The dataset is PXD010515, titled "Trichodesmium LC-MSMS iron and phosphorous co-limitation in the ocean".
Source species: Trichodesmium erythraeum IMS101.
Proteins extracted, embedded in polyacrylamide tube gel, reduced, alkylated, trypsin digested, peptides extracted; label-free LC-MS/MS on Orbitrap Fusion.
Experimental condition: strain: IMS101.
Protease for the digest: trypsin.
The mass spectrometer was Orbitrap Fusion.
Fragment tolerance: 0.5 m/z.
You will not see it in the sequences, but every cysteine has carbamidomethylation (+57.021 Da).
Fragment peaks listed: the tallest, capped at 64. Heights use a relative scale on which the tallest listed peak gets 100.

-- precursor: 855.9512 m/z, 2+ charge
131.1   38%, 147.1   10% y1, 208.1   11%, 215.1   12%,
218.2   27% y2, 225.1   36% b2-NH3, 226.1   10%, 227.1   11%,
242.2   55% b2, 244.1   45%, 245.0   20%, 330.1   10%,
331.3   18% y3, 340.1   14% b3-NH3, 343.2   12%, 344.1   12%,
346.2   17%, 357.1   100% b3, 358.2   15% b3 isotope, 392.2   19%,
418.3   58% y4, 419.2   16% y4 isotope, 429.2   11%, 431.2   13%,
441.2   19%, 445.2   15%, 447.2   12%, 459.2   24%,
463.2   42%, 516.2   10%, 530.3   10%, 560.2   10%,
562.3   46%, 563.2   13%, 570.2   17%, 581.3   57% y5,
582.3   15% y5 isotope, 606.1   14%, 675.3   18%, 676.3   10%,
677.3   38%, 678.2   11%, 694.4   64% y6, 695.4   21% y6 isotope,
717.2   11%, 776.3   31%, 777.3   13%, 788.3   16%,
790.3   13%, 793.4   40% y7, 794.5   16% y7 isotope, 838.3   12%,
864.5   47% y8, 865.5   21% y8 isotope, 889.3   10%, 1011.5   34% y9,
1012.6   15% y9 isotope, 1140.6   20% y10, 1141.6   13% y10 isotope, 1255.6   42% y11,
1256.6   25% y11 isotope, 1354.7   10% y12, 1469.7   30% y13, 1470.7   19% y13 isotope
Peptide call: IQDVDEFAVLYSIAK (almost certain, 99%)
PTMs: none | Error: +0.1 ppm | Bonds covered: 13 of 14 | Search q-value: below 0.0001 | From protein: Gas vesicle synthesis GvpLGvpF (Tery_2339, Q112L5) | Location: 48-62 | Species: Trichodesmium erythraeum | Observed mass: 1709.888 Da